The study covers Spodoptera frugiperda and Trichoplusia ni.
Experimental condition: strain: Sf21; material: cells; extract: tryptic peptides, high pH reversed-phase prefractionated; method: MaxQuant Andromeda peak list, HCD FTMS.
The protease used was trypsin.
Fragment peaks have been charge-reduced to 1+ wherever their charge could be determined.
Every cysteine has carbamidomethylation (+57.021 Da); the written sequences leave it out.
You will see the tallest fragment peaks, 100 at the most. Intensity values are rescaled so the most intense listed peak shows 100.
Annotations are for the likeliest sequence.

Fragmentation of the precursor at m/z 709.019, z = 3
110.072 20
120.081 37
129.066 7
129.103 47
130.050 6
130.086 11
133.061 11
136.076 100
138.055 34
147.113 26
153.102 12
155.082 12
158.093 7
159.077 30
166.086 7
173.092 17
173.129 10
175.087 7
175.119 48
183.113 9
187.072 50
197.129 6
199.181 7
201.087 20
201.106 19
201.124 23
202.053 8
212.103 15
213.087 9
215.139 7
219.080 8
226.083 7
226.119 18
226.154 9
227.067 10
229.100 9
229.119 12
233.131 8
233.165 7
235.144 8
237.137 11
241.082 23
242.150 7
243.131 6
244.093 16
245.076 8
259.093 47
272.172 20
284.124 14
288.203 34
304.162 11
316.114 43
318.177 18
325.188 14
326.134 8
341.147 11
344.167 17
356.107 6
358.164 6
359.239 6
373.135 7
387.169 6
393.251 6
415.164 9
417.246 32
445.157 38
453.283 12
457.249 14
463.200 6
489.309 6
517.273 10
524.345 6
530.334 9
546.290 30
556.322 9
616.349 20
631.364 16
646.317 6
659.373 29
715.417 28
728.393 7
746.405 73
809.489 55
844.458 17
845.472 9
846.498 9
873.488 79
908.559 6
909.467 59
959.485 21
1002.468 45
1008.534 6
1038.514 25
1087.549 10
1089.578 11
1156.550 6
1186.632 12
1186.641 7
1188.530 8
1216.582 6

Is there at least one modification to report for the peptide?
No reportable modification.

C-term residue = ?
R, that is, arginine.

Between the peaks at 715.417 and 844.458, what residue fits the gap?
Spacing 129.041 -> glutamate (E), residue mass 129.043.

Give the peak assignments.
* 175.119 = y1
* 288.203 = y2
* 417.246 = y3
* 546.290 = y4
* 659.373 = y5
* 746.405 = y6
* 909.467 = y7
* 1038.514 = y8
* 226.154 = b2
* 453.283 = b4
* 616.349 = b5
* 715.417 = b6
* 844.458 = b7
* 959.485 = b8
* 1087.549 = b9
* 1216.582 = b10
* 158.093 = y1-NH3
* 728.393 = y6-H2O
* 325.188 = internal PQV
* 373.135 = internal EDQ
* 136.076 = Imm-Y
* 845.472 = b7 iso1

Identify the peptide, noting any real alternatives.
KPQVYVEDQEYSLEEIR (confidence 99%)

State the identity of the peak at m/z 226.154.
The identity of the m/z 226.154 peak is b2: the first 2 residues (KP), charge 1+.

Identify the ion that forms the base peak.
mz=136.076; ion=Imm-Y; description=the immonium ion of tyrosine

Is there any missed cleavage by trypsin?
Count: 0.

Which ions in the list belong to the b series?
b2, b4, b5, b6, b7, b8, b9 and b10.